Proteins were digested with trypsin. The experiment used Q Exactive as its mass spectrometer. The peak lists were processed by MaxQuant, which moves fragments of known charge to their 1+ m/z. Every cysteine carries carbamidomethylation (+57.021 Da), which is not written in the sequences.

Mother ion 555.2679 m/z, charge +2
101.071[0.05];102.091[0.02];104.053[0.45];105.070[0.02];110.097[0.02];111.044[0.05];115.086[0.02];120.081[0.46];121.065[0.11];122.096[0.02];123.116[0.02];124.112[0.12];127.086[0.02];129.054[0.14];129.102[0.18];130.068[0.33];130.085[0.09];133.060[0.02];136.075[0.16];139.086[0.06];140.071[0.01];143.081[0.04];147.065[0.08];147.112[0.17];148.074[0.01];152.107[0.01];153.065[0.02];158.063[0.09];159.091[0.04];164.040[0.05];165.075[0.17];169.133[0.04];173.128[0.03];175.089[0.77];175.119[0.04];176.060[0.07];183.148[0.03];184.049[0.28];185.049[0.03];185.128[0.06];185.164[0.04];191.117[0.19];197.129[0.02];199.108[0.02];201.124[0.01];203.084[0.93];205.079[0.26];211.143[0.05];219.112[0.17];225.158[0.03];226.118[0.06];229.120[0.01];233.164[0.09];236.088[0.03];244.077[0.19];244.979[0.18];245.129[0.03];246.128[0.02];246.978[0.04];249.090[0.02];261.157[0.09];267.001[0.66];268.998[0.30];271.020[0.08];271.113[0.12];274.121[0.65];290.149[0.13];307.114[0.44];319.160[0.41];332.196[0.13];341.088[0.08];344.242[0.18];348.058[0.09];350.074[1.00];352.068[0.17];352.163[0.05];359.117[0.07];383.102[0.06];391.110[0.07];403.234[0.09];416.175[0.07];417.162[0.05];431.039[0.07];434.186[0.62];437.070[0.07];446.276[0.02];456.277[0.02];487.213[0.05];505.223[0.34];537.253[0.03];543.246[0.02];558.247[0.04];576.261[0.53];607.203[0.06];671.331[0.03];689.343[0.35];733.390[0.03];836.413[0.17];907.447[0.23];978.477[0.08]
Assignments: {"104.053": "imm(M)", "115.086": "internal-AA-28", "120.081": "imm(F)", "129.102": "y1-18", "130.085": "y1-17", "143.081": "internal-AA", "147.112": "y1", "175.089": "a2", "185.128": "internal-LA", "191.117": "internal-AF-28", "203.084": "b2", "219.112": "internal-AF", "233.164": "internal-FL-28", "246.128": "a3", "261.157": "internal-FL", "274.121": "b3", "290.149": "internal-AAF", "319.160": "y3", "332.196": "internal-AFL", "359.117": "internal-AN(deam)GD", "403.234": "internal-AAFL", "416.175": "y4-18", "417.162": "y4-17", "434.186": "y4", "487.213": "y5-18", "505.223": "y5", "558.247": "y6-18", "576.261": "y6", "671.331": "y7-18", "689.343": "y7", "836.413": "y8", "907.447": "y9", "978.477": "y10"}
Likeliest peptide: MAAFLAAN(deam)GDK
Match probability: 0.99
Mods: deamidation on N8
Formula: C48H76N12O16S
Calculated monoisotopic mass: 1108.5223 Da
Precursor error: -0.9 ppm
Backbone bonds with an ion: 9 of 10
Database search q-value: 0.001
Order taken from the database: G9-D10